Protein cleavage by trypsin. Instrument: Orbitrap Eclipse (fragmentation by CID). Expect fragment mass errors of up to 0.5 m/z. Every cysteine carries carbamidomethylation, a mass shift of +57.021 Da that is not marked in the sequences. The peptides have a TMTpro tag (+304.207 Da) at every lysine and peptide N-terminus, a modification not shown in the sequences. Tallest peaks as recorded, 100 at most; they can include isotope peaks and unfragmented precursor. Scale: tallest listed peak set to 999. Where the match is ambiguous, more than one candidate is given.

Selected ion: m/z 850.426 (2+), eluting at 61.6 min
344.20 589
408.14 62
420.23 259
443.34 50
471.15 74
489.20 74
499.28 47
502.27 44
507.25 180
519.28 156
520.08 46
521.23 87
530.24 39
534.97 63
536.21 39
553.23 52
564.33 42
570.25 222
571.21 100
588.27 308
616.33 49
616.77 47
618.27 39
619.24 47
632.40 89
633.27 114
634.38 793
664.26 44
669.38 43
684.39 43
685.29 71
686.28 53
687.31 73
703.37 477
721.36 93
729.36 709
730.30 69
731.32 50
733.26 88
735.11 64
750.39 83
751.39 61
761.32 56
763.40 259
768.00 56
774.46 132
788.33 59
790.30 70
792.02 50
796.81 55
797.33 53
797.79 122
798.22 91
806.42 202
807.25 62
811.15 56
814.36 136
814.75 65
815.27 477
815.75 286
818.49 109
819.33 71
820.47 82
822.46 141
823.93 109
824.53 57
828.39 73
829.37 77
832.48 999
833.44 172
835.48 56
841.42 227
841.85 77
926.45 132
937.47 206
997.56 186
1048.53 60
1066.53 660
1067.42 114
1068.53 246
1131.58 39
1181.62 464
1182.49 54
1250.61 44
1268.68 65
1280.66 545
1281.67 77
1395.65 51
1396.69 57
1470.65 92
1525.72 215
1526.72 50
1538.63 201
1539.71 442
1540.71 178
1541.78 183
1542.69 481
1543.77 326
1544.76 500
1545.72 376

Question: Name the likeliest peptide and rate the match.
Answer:
- DVDEYAALSQER, 99%

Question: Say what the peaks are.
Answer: y5 (632.40), y6 (703.37), y7 (774.46), y8 (937.47), y9 (1066.53), y11 (1280.66), b1 (420.23), b3 (634.38), b4 (763.40), b5 (926.45), b6 (997.56), b7 (1068.53), b9 (1268.68), b10 (1396.69), b11 (1525.72), y6-H2O (685.29), y9-H2O (1048.53), b3-H2O (616.33), b9-H2O (1250.61), y4 or b2 (519.28), y10 or b8 (1181.62), precursor-H2O^2+ (841.42), y9 iso1 (1067.42), y11 iso1 (1281.67), b11 iso1 (1526.72)

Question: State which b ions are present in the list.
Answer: b1, b3, b4, b5, b6, b7, b9, b10 and b11.

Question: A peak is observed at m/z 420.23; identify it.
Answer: Assignment for m/z 420.23: b1, i.e. the first residue (D), charge 1+.

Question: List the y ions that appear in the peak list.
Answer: y5, y6, y7, y8, y9 and y11.

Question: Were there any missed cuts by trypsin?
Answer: Missed sites: 0.